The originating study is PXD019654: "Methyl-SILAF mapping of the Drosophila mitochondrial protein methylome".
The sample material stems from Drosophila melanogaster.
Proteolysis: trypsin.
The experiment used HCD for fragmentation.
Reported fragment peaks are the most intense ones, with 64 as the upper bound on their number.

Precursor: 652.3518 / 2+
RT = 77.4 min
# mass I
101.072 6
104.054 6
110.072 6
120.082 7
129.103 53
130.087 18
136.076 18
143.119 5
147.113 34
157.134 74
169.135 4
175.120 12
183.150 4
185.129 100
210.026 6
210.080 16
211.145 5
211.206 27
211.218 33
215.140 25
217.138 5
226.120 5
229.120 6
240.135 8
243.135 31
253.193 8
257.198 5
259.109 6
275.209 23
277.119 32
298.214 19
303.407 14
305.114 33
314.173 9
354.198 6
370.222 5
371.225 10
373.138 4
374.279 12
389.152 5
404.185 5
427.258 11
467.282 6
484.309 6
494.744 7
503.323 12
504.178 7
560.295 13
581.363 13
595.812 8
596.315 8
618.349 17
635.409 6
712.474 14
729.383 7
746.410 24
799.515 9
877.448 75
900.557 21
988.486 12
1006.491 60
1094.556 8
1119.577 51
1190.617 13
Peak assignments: b2 at 185.129 | y7 at 877.448 | a2 at 157.134 | y8 at 1006.491 | y1-H2O at 129.103 | y9 at 1119.577 | y1 at 147.113 | int. LE at 243.135 | int. LE-CO at 215.140 | y6 at 746.410 | y2 at 275.209 | b3 at 298.214 | y1-NH3 at 130.087 | y5 at 618.349 | y9++ at 560.295 | y10 at 1190.617 | y8-H2O at 988.486 | y3 at 374.279 | y4 at 503.323 | b4 at 427.258 | int. ALE at 314.173 | y10++ isotope at 596.315 | y10++ at 595.812 | int. EMQD at 504.178 | y6-NH3 at 729.383 | y8-H2O++ at 494.744 | imm(Q) at 101.072 | imm(M) at 104.054 | int. EV at 229.120 | y2-H2O at 257.198 | int. EMQ at 389.152 | int. QDE at 373.138
Candidates:
1. LALEMQDEVKK - 99%
PTMs: none
Molecular formula: C56H98N14O19S
Calculated monoisotopic mass: 1302.6853 Da
Explained intensity: 67%
Bonds covered: 10 of 10
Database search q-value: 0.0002
Neutral mass: 1302.689 Da